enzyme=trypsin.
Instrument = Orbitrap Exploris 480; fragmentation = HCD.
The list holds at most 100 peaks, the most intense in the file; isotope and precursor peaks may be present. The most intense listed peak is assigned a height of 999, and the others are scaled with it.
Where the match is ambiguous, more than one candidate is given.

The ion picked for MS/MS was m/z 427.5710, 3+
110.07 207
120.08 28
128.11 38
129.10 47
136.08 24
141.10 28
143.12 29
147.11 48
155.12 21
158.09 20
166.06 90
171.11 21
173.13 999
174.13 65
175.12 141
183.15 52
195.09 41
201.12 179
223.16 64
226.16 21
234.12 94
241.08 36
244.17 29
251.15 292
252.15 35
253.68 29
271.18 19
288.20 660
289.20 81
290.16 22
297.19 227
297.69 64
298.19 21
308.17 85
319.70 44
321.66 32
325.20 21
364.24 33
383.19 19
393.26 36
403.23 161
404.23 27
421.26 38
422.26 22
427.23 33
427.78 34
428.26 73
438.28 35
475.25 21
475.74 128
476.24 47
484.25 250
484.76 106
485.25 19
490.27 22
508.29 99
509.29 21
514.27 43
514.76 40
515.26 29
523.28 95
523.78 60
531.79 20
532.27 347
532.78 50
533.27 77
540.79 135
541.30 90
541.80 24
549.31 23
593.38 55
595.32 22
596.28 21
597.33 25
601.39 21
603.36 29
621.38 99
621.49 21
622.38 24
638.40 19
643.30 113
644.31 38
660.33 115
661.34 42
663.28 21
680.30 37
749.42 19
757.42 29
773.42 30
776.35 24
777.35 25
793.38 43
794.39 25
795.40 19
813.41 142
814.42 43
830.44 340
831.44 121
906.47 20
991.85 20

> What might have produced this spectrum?
SLLHGLQEDLR (confidence 99%)

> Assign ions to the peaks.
{"110.07": "immonium H", "143.12": "int GL-28", "158.09": "y1-17", "171.11": "int GL", "173.13": "a2", "174.13": "a2 iso1", "175.12": "y1", "195.09": "int HG", "201.12": "b2", "223.16": "int LH-28", "251.15": "int LH", "252.15": "int LH iso1", "271.18": "y2-17", "288.20": "y2", "289.20": "y2 iso1", "308.17": "int LHG", "321.66": "y5-18^2", "364.24": "int LLH", "403.23": "y3", "404.23": "y3 iso1", "421.26": "int LLHG", "422.26": "int LLHG iso1", "475.25": "y8-18^2", "475.74": "y8-17^2", "476.24": "y8-17^2 iso1", "484.25": "y8^2", "484.76": "y8^2 iso1", "485.25": "y8^2 iso2", "490.27": "b5-18", "508.29": "b5", "509.29": "b5 iso1", "514.27": "y4-18", "531.79": "y9-18^2", "532.27": "y4", "533.27": "y4 iso1", "540.79": "y9^2", "541.30": "y9^2 iso1", "593.38": "a6", "597.33": "y10^2", "603.36": "b6-18", "621.38": "b6", "622.38": "b6 iso1", "643.30": "y5-17", "644.31": "y5-17 iso1", "660.33": "y5", "661.34": "y5 iso1", "773.42": "y6", "813.41": "y7-17", "814.42": "y7-17 iso1", "830.44": "y7", "831.44": "y7 iso1"}

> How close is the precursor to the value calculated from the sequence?
The calculated m/z equals 427.5701; accordingly, the error equals +2.1 ppm.

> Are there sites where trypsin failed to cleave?
Count: 0.

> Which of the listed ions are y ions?
y1, y2, y3, y4, y5, y6, y7, y8, y9 and y10.